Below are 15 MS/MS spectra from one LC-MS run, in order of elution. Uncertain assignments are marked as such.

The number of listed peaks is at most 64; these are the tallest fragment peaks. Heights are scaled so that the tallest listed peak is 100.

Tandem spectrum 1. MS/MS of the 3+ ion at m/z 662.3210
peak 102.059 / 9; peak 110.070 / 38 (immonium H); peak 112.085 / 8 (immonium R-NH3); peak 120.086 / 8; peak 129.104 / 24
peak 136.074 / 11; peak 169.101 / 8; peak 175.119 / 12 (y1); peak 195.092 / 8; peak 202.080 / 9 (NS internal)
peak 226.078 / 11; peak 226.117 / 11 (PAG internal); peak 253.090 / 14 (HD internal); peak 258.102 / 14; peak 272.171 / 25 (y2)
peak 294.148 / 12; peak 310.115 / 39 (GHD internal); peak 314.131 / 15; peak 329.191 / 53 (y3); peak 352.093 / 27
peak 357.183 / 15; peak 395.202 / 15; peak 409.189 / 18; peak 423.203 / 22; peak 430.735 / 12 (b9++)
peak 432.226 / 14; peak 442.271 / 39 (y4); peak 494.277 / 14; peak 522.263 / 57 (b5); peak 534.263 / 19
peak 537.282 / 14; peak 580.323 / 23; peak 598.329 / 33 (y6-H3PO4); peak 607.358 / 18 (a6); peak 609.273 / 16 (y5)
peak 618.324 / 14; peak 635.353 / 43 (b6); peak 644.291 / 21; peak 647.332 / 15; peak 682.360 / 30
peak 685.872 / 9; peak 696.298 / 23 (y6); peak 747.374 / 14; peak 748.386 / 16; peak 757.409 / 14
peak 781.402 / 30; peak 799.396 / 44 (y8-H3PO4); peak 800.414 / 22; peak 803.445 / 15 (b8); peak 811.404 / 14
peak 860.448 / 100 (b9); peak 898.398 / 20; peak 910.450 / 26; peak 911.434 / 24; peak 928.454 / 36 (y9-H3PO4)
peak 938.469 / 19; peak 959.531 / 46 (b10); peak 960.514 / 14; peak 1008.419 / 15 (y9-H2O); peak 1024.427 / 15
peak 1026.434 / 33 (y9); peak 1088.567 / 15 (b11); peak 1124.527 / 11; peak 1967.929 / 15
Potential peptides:
1. IVGHDIPAGVENSSS(ph)LGPR 0.75
2. IVGHDIPAGVENSS(ph)SLGPR 0.25
The site of the modification is ambiguous.

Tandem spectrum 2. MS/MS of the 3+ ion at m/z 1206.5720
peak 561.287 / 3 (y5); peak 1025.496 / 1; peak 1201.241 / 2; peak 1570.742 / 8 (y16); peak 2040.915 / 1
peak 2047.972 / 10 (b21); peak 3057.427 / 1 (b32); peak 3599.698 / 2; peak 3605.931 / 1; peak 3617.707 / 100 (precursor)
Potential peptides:
1. HGTAHTGPHGHHRPAAAAPADPAYTGTGAGAYPTTDK 0.60
2. another sequence or form 0.40

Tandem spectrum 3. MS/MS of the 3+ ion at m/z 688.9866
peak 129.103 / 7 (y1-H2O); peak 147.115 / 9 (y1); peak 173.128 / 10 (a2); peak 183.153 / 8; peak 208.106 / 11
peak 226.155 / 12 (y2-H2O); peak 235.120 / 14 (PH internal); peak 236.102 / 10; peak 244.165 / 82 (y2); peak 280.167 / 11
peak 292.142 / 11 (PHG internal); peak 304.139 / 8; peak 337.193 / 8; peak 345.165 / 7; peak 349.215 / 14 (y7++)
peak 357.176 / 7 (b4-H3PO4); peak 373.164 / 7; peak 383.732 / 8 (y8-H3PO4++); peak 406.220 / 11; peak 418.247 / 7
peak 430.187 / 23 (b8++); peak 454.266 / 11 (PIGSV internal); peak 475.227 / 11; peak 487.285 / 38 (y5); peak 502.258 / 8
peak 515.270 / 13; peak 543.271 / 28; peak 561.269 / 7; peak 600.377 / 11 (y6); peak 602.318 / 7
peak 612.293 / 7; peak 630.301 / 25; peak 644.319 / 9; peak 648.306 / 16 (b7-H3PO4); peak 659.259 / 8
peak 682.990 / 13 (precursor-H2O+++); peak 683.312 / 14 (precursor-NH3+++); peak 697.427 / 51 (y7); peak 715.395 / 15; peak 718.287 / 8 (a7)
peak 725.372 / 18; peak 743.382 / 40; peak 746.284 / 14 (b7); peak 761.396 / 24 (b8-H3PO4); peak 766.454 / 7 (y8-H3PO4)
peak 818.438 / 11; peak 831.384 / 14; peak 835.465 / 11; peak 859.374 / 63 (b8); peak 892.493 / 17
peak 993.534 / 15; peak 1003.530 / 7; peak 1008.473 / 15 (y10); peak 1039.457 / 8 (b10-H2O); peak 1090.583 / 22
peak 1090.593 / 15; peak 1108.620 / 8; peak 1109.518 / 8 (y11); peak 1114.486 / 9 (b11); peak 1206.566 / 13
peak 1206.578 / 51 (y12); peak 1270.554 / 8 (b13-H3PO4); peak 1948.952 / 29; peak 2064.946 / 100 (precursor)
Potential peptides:
1. LSSS(ph)PHGIPTGSS(ph)PIGSVPK 0.55
2. LS(ph)SSPHGIPTGSS(ph)PIGSVPK 0.20
3. LSS(ph)SPHGIPTGSS(ph)PIGSVPK 0.15
The site of the modification is ambiguous.

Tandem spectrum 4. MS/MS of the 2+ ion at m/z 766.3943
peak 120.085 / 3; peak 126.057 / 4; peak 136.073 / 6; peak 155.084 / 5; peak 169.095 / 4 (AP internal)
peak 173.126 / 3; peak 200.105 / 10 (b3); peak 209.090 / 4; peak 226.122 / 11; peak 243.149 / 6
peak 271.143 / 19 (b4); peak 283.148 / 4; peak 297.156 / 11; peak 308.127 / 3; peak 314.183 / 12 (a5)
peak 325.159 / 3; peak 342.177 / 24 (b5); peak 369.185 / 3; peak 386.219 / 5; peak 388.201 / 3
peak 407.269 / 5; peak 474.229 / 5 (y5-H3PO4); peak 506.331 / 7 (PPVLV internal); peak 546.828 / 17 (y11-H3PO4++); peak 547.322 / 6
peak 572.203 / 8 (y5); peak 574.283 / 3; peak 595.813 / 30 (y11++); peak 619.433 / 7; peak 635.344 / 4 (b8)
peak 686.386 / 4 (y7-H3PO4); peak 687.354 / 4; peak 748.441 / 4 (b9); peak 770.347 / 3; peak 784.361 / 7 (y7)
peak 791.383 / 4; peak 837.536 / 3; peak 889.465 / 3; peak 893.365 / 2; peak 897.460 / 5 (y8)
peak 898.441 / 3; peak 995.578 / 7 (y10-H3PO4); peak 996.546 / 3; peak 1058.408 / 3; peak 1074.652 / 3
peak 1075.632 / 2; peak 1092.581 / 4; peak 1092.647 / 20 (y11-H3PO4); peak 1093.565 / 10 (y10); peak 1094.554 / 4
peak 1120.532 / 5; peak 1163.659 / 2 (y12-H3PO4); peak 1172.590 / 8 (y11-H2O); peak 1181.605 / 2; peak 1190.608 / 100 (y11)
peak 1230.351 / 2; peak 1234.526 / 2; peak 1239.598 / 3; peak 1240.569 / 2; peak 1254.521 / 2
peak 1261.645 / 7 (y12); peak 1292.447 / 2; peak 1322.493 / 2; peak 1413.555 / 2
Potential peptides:
1. AGAAAPPVLVLSNS(ph)GK 0.55
2. AGAAAPPVLVLS(ph)NSGK 0.30
The site of the modification is ambiguous.

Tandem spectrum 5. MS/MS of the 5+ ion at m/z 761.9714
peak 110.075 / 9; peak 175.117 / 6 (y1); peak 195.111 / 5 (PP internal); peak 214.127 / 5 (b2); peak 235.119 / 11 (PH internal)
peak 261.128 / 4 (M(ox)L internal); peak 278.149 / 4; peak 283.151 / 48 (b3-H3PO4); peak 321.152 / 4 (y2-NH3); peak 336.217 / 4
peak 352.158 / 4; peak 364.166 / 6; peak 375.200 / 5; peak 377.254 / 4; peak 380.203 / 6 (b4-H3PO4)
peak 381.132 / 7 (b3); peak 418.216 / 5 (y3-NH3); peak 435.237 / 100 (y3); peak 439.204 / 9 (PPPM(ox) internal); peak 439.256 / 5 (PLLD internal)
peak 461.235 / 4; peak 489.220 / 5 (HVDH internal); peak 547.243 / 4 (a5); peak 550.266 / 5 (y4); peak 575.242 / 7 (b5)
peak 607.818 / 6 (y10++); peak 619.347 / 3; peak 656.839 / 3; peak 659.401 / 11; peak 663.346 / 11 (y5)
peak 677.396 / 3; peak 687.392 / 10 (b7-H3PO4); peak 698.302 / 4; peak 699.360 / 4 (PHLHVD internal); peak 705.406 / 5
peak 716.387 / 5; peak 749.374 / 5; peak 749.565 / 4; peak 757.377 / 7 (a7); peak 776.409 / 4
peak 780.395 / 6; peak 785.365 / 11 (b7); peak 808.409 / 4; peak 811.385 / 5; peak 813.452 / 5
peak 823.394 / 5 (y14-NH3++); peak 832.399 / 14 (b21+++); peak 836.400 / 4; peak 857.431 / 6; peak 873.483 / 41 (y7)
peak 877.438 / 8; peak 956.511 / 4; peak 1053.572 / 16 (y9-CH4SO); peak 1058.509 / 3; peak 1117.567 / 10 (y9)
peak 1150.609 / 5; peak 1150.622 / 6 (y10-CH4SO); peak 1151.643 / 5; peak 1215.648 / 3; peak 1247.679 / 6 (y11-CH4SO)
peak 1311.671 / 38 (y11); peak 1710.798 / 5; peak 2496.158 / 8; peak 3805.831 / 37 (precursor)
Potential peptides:
1. RGS(ph)PPPIPHENHM(ox)LPHLHVDHPPPM(ox)PLLDPYR 0.90
Modifications: phosphorylation on S3, oxidation on M13 and oxidation on M25
Molecular formula: C168H254N49O47PS2
Mass error: +0.9 ppm
Bond coverage: 12 of 31

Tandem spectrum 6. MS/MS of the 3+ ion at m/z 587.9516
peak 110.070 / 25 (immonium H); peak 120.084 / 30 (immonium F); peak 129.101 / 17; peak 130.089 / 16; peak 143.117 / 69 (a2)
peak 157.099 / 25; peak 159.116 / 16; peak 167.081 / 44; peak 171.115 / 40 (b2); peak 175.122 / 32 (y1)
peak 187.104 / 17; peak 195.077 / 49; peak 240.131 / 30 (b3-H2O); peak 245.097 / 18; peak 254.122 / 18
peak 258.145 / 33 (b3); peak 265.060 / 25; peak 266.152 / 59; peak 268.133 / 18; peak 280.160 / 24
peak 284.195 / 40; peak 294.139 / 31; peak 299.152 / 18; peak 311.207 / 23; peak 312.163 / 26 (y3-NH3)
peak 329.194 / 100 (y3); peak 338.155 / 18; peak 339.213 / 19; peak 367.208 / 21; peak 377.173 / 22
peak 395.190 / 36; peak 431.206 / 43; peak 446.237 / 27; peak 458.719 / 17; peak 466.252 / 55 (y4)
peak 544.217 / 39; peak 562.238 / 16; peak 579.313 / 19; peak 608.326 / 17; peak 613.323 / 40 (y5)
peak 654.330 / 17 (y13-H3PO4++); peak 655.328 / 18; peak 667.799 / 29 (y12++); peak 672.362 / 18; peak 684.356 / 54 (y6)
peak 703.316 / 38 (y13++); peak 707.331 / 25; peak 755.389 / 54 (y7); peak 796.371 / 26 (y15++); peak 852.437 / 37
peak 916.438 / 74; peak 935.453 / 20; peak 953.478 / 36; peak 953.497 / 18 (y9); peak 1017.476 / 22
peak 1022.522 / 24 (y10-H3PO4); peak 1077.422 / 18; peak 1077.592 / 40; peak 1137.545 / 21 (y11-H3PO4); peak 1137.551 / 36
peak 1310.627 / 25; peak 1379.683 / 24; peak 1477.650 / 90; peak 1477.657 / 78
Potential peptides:
1. GLSVAVDS(ph)PTAAFHPGR 0.98
Modifications: phosphorylation on S8
Molecular formula: C74H117N22O26P
Mass error: +4.7 ppm
Bond coverage: 11 of 16

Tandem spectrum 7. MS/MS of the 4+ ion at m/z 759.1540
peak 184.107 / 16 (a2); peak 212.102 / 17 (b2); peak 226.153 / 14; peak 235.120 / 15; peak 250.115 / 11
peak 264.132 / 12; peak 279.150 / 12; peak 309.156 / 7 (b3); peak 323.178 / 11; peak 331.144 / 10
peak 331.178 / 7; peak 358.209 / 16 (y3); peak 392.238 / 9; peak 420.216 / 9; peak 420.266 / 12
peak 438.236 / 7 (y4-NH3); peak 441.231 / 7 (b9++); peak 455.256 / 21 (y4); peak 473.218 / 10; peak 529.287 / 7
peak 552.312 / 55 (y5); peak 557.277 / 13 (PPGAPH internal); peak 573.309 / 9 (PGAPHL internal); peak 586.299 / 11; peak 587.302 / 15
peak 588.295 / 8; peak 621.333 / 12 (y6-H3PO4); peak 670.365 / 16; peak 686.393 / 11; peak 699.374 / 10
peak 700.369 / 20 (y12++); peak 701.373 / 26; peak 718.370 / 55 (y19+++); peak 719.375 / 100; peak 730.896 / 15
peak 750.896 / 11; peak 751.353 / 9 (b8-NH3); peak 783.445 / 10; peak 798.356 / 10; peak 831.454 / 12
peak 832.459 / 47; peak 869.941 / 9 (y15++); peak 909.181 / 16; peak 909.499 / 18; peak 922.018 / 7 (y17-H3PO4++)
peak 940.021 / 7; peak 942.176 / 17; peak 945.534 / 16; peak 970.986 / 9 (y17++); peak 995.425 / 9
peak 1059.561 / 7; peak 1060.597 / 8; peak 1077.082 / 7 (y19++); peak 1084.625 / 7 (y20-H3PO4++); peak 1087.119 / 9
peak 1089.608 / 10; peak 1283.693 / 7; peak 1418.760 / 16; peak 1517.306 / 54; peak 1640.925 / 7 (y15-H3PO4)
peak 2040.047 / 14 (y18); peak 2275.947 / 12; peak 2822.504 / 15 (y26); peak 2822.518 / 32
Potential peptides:
1. NPPPGAPHLIVTTPEIEGLRPKS(ph)PPPKN 0.90
Modifications: phosphorylation on S23
Molecular formula: C134H218N37O41P
Mass error: +0.7 ppm
Bond coverage: 10 of 27

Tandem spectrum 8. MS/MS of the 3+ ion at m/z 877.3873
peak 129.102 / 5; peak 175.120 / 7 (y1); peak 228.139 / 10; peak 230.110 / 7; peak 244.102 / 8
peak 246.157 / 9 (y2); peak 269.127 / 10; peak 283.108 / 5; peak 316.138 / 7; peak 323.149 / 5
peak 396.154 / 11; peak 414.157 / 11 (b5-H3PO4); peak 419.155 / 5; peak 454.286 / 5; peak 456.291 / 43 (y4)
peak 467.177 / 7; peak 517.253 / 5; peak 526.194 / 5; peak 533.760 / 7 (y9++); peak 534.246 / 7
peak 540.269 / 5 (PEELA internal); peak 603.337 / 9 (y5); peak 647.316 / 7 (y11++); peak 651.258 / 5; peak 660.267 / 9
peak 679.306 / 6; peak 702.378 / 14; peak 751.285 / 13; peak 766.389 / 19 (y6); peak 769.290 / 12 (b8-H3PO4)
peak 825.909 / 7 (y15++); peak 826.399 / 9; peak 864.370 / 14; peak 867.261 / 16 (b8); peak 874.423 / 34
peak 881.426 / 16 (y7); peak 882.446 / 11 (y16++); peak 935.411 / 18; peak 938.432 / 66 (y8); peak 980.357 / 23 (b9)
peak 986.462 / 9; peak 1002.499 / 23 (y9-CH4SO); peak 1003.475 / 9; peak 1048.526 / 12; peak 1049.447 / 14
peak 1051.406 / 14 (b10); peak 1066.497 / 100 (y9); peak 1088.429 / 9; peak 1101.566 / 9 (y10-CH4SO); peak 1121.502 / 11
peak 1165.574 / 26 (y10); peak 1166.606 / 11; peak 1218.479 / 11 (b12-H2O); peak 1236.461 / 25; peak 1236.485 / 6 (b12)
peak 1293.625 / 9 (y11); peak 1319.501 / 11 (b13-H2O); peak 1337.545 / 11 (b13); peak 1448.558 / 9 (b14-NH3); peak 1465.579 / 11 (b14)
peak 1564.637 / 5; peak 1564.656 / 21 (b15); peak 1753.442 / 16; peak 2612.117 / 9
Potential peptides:
1. AGDST(ph)PEELANATQVQGDYM(ox)PIAR 0.70
2. AGDS(ph)TPEELANATQVQGDYM(ox)PIAR 0.30
The site of the modification is ambiguous.

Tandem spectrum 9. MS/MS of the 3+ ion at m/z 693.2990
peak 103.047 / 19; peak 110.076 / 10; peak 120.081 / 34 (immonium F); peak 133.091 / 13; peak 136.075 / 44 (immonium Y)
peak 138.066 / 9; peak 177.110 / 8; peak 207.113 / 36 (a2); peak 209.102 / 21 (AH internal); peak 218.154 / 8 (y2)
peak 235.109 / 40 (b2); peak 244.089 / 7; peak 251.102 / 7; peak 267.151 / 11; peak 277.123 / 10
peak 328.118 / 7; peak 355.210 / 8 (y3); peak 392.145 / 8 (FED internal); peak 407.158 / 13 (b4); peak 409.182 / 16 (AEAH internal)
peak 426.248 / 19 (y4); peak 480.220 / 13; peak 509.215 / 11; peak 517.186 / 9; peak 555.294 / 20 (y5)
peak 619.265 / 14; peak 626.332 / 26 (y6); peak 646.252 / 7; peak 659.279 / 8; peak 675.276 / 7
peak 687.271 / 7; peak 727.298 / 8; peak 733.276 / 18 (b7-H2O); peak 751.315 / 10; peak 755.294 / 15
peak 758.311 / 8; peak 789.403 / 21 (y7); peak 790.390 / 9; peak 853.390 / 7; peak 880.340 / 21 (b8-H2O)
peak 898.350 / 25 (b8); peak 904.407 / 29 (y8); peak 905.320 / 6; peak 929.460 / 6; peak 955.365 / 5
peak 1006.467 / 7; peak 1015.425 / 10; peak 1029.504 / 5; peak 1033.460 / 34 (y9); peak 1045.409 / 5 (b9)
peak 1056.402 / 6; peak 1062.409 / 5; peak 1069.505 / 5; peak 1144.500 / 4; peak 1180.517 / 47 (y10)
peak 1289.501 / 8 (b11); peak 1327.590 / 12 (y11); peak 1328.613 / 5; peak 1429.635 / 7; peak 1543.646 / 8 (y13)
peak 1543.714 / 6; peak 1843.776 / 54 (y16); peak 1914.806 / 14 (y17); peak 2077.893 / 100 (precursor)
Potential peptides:
1. YAGDQDTFFEDYAEAHAK 0.99
Modifications: none
Molecular formula: C93H124N22O33
Mass error: +2.4 ppm
Bond coverage: 14 of 17

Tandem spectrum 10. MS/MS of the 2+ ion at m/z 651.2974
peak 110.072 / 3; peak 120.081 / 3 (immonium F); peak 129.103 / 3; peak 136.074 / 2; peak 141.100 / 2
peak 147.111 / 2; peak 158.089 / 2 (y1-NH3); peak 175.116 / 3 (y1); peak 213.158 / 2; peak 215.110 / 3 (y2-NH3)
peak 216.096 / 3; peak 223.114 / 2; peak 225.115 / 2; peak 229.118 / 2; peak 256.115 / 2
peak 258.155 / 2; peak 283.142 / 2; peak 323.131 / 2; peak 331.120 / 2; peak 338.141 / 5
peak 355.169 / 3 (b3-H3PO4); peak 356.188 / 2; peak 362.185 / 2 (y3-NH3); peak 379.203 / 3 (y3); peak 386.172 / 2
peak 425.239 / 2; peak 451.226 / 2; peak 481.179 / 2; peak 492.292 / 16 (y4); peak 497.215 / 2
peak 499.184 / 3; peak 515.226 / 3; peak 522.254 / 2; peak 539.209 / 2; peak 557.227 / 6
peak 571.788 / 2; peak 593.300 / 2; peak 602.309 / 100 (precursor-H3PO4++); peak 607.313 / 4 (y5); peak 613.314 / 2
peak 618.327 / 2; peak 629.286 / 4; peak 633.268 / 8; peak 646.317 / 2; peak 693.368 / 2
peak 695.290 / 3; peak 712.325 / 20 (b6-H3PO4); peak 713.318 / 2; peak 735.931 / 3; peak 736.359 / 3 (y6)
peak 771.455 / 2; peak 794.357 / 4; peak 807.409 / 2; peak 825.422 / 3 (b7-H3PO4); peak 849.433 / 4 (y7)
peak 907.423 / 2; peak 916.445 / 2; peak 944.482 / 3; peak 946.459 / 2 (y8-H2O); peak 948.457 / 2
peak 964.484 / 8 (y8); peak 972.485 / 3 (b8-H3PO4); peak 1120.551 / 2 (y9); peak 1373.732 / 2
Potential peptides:
1. T(ph)RDLEDLFGR 0.99
Modifications: phosphorylation on T1
Molecular formula: C52H85N16O21P
Mass error: -0.8 ppm
Bond coverage: 8 of 9

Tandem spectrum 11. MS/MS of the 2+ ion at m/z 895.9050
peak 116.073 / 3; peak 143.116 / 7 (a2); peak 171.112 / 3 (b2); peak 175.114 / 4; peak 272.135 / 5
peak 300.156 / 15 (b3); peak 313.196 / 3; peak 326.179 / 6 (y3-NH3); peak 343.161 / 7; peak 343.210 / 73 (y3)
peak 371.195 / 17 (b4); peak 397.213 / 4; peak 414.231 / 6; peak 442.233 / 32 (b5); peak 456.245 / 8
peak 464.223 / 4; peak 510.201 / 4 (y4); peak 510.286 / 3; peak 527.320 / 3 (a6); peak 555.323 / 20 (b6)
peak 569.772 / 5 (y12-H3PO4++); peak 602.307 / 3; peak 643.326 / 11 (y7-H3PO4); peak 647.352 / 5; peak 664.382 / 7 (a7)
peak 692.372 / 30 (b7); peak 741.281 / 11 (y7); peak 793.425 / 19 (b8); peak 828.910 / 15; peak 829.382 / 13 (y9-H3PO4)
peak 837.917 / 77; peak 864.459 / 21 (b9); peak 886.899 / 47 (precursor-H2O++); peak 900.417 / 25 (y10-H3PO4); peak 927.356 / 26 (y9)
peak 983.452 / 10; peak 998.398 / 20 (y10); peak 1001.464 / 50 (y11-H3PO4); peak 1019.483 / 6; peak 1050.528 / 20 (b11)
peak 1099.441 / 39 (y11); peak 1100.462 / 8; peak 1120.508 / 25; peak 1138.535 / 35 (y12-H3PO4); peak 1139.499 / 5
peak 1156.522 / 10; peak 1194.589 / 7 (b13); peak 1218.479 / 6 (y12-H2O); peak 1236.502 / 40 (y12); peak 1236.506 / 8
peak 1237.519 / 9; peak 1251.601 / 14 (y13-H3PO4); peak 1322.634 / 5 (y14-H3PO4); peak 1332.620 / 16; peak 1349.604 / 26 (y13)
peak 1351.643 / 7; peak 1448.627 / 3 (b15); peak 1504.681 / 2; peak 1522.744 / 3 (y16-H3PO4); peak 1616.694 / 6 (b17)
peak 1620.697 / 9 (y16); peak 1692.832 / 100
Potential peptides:
1. AVEAALHTAGEGSSS(ph)PAR 0.90
Modifications: phosphorylation on S15
Molecular formula: C70H116N23O30P
Mass error: -2.3 ppm
Bond coverage: 13 of 17

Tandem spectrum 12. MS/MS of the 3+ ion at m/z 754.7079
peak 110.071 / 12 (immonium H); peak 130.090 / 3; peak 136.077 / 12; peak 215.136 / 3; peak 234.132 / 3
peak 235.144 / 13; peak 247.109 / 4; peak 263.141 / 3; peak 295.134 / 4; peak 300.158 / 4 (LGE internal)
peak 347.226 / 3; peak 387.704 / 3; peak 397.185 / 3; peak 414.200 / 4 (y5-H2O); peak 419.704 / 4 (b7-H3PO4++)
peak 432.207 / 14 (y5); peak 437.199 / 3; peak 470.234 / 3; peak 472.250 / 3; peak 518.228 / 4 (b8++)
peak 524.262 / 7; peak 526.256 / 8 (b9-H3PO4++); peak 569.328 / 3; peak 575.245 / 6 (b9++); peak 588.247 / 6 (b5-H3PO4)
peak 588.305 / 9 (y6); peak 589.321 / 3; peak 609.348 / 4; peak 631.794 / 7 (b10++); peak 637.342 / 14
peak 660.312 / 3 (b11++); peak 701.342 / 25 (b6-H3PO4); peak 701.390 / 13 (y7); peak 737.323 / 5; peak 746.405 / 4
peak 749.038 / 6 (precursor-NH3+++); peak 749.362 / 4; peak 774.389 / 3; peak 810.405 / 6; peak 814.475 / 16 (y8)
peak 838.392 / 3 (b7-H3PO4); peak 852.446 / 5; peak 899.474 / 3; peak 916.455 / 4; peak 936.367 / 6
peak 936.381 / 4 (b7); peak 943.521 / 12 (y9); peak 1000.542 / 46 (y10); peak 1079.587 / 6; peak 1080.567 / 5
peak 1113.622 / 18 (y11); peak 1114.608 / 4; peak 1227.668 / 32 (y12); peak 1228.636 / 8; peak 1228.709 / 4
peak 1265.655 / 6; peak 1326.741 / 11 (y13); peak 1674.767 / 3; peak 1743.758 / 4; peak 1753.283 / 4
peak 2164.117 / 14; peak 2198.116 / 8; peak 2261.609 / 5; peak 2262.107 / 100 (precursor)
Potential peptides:
1. TM(ox)RNS(ph)LHVNLGEILRPGGTT 0.55
2. T(ph)M(ox)RNSLHVNLGEILRPGGTT 0.45
The site of the modification is ambiguous.

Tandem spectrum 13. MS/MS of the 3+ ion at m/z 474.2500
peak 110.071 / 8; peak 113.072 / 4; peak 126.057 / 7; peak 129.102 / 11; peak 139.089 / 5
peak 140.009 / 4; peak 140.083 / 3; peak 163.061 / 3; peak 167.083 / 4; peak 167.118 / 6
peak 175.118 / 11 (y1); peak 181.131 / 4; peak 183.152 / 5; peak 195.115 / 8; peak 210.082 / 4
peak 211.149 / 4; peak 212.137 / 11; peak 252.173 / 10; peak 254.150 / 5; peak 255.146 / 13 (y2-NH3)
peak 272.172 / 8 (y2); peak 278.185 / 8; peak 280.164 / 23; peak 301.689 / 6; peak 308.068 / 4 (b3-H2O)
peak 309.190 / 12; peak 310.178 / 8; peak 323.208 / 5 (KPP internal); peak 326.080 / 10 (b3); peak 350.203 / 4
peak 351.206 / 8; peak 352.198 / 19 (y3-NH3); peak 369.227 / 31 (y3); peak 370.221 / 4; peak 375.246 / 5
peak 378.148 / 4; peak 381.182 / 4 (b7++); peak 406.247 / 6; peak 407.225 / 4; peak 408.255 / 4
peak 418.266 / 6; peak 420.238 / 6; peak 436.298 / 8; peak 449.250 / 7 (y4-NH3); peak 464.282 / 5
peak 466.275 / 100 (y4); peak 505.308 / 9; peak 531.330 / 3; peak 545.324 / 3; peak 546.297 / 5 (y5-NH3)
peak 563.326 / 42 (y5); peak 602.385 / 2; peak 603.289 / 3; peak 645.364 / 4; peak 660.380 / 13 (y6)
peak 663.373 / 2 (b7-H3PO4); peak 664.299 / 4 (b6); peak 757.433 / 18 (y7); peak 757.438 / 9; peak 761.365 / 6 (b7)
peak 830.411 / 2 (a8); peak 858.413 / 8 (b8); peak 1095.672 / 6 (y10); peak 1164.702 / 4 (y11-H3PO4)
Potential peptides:
1. ASS(ph)PLKPPPPPPR 0.70
2. AS(ph)SPLKPPPPPPR 0.25
The site of the modification is ambiguous.

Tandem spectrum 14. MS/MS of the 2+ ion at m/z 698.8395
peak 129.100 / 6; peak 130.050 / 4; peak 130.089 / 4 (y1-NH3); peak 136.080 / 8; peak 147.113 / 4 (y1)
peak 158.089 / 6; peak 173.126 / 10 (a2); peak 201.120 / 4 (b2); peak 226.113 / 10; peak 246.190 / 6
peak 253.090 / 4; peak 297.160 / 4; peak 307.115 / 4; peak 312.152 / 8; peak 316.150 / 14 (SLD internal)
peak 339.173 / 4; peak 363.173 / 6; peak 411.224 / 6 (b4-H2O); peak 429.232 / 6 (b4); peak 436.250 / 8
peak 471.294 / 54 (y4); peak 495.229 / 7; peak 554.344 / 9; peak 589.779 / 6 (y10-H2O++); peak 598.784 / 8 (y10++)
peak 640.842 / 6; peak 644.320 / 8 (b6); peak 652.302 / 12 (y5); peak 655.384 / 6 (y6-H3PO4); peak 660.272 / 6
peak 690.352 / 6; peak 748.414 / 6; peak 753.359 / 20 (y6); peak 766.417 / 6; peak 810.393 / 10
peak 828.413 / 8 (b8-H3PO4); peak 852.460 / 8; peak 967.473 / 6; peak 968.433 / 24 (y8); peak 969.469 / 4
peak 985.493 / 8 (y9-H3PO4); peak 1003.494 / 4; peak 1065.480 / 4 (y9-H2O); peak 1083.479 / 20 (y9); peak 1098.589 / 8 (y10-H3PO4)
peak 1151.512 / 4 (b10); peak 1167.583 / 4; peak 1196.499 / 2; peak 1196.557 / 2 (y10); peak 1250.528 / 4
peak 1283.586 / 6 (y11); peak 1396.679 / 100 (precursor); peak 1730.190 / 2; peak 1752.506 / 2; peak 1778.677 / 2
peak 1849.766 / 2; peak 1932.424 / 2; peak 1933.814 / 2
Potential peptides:
1. LSLDSQTT(ph)PQVK 0.90
2. LSLDSQT(ph)TPQVK 0.05
The site of the modification is ambiguous.
Modifications: phosphorylation on T8
Molecular formula: C56H98N15O24P
Mass error: -0.2 ppm
Bond coverage: 9 of 11

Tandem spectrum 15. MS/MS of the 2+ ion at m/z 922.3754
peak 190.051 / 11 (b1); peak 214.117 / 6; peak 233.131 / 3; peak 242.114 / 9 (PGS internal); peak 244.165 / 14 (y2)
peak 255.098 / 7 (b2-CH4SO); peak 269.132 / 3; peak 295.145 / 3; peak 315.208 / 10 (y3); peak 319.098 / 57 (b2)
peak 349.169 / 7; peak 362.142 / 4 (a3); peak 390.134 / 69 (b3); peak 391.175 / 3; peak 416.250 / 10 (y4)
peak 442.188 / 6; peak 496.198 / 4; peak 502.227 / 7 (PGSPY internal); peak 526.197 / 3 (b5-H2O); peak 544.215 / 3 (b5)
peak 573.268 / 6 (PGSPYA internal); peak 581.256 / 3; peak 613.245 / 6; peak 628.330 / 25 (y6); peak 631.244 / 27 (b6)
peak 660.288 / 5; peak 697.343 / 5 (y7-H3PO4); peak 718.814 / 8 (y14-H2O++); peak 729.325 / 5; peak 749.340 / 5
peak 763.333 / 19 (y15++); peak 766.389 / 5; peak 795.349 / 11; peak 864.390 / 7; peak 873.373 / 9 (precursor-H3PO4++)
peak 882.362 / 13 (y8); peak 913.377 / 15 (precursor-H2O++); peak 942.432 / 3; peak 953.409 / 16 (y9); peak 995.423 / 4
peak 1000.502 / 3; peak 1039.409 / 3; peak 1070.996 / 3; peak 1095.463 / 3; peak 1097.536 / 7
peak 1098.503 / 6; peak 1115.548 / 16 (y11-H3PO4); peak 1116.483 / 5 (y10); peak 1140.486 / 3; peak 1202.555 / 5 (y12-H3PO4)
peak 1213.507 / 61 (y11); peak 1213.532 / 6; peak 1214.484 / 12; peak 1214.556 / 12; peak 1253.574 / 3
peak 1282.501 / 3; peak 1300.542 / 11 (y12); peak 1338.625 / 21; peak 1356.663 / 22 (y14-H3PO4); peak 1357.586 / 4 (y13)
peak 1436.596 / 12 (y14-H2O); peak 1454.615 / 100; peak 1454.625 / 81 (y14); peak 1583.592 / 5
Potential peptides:
1. (ac)-M(ox)EAPGSPYASS(ph)PDTAPK 0.95
Modifications: acetylation on the N-terminus, oxidation on M1 and phosphorylation on S11
Molecular formula: C75H115N18O32PS
Mass error: -1.1 ppm
Bond coverage: 13 of 16

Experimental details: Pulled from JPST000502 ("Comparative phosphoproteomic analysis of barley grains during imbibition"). The study asks how after-ripening, which reduces grain dormancy, changes phosphosignaling in barley embryos during water imbibition. Freshly harvested and after-ripened half-grains were imbibed for 0, 1, 3 and 10 h, and the phosphoproteomes of the dissected embryos were compared. Experimental condition: organism: Hordeum vulgare; strain: Golden Promise; material: embryo; extract: phosphopeptide enrichment (HAMMOC, titania). The digest was prepared with trypsin. These spectra were measured on TripleTOF 5600.